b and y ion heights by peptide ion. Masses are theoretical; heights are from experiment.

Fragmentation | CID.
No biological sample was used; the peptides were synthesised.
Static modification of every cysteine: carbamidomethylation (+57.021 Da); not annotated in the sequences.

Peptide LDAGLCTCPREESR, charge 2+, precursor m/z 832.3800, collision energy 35
262.15: 40 <y_2>; 391.19: 20 <y_3>; 682.81: 10 <y_11 2+>; 718.32: 999 <y_12 2+>; 1273.57: 20 <b_11>
1402.61: 60 <b_12>

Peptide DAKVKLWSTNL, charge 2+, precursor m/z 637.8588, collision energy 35
187.07: 20 <b_2>; 246.14: 130 <y_2>; 315.17: 80 <b_3>; 347.19: 60 <y_3>; 414.23: 370 <b_4>
421.25: 10 <b_7 2+>; 434.22: 170 <y_4>; 464.77: 10 <b_8 2+>; 515.29: 130 <b_9 2+>; 542.33: 120 <b_5>
544.83: 579 <y_9 2+>; 572.31: 220 <b_10 2+>; 580.35: 999 <y_10 2+>; 620.30: 559 <y_5>; 655.41: 230 <b_6>
733.39: 140 <y_6>; 841.49: 559 <b_7>; 861.48: 500 <y_7>; 928.53: 140 <b_8>; 960.55: 470 <y_8>
1029.57: 200 <b_9>; 1088.65: 30 <y_9>; 1143.62: 10 <b_10>

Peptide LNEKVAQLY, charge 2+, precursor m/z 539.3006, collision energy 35
182.08: 400 <y_1>; 228.13: 210 <b_2>; 295.17: 559 <y_2>; 357.18: 150 <b_3>; 392.22: 180 <b_7 2+>
423.22: 200 <y_3>; 425.74: 150 <y_7 2+>; 448.76: 999 <b_8 2+>; 482.76: 50 <y_8 2+>; 485.27: 140 <b_4>
494.26: 140 <y_4>; 584.34: 210 <b_5>; 593.33: 110 <y_5>; 655.38: 340 <b_6>; 721.42: 210 <y_6>
783.44: 999 <b_7>; 850.47: 450 <y_7>; 896.52: 769 <b_8>; 964.51: 70 <y_8>

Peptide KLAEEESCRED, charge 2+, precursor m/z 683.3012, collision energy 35
242.19: 30 <b_2>; 286.16: 10 <b_5 2+>; 313.22: 40 <b_3>; 419.19: 60 <y_3>; 442.27: 70 <b_4>
527.19: 70 <y_8 2+>; 552.26: 190 <b_9 2+>; 562.71: 30 <y_9 2+>; 571.31: 90 <b_5>; 579.22: 110 <y_4>
616.78: 539 <b_10 2+>; 619.25: 50 <y_10 2+>; 666.25: 420 <y_5>; 700.35: 100 <b_6>; 787.38: 50 <b_7>
795.29: 400 <y_6>; 924.34: 490 <y_7>; 947.41: 40 <b_8>; 1053.38: 320 <y_8>; 1124.42: 999 <y_9>
1237.50: 549 <y_10>

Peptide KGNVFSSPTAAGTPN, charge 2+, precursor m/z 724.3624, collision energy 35
230.11: 290 <y_2>; 331.16: 20 <y_3>; 388.18: 30 <y_4>; 399.24: 30 <b_4>; 459.22: 40 <y_5>
530.26: 30 <y_6>; 546.30: 40 <b_5>; 559.29: 30 <b_12 2+>; 609.81: 150 <b_13 2+>; 633.34: 50 <b_6>
658.34: 20 <b_14 2+>; 728.36: 20 <y_8>; 815.39: 40 <y_9>; 902.42: 30 <y_10>; 918.47: 40 <b_9>
989.51: 140 <b_10>; 1049.49: 30 <y_11>; 1060.54: 240 <b_11>; 1117.56: 60 <b_12>; 1218.61: 999 <b_13>

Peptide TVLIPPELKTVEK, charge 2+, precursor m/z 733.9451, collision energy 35
314.21: 210 <b_3>; 427.29: 90 <b_4>; 472.28: 20 <y_8 2+>; 520.80: 300 <y_9 2+>; 546.84: 10 <b_10 2+>
577.34: 70 <y_10 2+>; 604.37: 10 <y_5>; 633.89: 110 <y_11 2+>; 660.89: 20 <b_12 2+>; 683.42: 10 <y_12 2+>
717.45: 70 <y_6>; 943.55: 30 <y_8>; 1040.60: 999 <y_9>; 1153.68: 40 <y_10>; 1266.77: 30 <y_11>